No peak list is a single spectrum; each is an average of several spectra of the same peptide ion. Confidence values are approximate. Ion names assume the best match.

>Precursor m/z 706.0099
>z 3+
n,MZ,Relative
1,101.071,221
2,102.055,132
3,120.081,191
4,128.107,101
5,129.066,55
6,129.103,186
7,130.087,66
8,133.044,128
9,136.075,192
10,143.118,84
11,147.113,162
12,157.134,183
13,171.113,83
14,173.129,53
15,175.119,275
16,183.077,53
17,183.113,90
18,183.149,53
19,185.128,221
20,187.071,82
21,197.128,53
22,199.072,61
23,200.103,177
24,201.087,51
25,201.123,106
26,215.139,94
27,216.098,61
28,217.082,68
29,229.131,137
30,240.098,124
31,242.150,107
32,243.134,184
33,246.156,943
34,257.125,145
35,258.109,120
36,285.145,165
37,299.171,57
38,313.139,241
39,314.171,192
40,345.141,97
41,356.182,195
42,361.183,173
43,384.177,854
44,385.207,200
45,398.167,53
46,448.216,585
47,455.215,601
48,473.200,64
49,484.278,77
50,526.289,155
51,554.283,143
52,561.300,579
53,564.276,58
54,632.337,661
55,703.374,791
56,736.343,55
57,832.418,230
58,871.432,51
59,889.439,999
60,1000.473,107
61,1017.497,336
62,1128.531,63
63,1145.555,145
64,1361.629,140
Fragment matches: [(175.119, "y1+ +R"), (246.156, "y2+ +A"), (361.183, "y3+ +D"), (448.216, "y4+ +S"), (561.300, "y5+ +L"), (632.337, "y6+ +A"), (703.374, "y7+ +A"), (832.418, "y8+ +E"), (285.145, "b2+ +[Acetyl]-LE"), (356.182, "b3+ +A"), (526.289, "b5+ +AV"), (229.131, "y2-NH3+"), (216.098, "y4-NH3++"), (128.107, "a1+"), (242.150, "AAV internal"), (299.171, "VAQ internal"), (345.141, "QSE internal"), (385.207, "EAAL internal"), (473.200, "QSEQ internal"), (101.071, "imm. Q"), (102.055, "imm. E")]
Candidate: [Acetyl]-LEAAVAQSEQQSEAALSDAR
Posterior probability: 0.99
PTMs: acetylation on the N-terminus
Theoretical neutral mass: 2115.0080 Da
Explained intensity: 45%
Cleavages seen: 11 of 19

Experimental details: Organism(s): Homo sapiens. Peptide fragmentation: HCD.